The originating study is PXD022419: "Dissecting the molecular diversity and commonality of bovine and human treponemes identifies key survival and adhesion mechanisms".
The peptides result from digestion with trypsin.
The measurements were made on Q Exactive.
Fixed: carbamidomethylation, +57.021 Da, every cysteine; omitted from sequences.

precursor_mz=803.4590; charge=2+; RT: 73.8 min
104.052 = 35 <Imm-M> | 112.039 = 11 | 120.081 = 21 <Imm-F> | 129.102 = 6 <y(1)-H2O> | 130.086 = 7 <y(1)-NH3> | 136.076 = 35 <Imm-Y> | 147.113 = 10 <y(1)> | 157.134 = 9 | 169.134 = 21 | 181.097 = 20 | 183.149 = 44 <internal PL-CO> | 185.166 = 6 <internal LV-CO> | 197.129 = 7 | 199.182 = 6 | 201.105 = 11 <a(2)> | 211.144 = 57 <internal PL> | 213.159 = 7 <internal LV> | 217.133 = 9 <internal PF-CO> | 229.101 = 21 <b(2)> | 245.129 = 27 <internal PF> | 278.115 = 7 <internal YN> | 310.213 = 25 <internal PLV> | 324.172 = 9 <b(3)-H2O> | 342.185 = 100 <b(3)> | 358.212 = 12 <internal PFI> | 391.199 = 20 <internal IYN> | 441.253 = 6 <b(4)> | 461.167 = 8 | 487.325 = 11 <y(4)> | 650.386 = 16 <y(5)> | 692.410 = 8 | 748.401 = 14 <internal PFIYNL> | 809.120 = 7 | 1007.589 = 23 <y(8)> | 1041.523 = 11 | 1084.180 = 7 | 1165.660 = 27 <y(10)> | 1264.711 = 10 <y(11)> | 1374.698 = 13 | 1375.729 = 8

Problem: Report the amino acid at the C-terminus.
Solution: K = lysine.

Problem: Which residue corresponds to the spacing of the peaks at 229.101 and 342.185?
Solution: The gap amounts to 113.084; the matching residue is leucine or isoleucine (L/I) at residue mass 113.084.

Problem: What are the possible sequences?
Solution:
#1 MPLVGTPFIYNLIK (almost certain)

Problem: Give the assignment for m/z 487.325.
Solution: The signal at m/z 487.325 corresponds to y(4), namely the last 4 residues (NLIK), charge 1+.

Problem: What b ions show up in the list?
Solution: b2, b3 and b4.

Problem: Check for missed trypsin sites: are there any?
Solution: None.